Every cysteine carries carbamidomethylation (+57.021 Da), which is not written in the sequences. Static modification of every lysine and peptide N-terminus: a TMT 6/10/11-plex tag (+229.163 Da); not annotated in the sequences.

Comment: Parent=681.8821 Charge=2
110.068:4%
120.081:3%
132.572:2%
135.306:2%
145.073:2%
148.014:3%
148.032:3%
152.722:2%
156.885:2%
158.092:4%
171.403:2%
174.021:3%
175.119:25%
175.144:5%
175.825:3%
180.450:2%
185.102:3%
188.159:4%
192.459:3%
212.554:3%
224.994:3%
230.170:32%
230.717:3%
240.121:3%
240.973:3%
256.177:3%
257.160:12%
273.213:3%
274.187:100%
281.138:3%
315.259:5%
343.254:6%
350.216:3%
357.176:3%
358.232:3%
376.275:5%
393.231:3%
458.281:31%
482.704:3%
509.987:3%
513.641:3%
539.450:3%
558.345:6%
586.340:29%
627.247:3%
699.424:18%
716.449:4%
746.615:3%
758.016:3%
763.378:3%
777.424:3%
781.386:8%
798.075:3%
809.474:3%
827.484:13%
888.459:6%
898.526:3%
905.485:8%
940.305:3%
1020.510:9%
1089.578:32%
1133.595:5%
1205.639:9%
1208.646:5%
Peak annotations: 274.187 is y2 | 230.170 is tag ion | 1089.578 is b7 | 458.281 is b2 | 586.340 is b3 | 175.119 is y1 | 699.424 is b4 | 827.484 is b5 | 257.160 is y2-NH3 | 1020.510 is y8 | 905.485 is y7 | 558.345 is a3 | 343.254 is b1 | 888.459 is y7-NH3 | 315.259 is a1 | 158.092 is y1-NH3 | 777.424 is y6 | 120.081 is immonium F | 357.176 is internal DQL | 809.474 is b5-H2O | 256.177 is y2-H2O
Peptide call: LDQLQFDVR 0.99
Formula: C58[13C]4H100N15[15N]O18
Intensity explained: 71%
Bonds covered: 7 of 8
From protein: Misshapen-like kinase 1 (Mink1, Q9JM52)

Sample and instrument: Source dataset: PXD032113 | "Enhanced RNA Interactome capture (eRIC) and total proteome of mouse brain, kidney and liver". organism=Mus musculus. Conditions of this sample: strain: C57BL/6J; genotype: wild type. The protein sample was treated with trypsin for digestion. The experiment used Orbitrap Fusion Lumos as its mass spectrometer.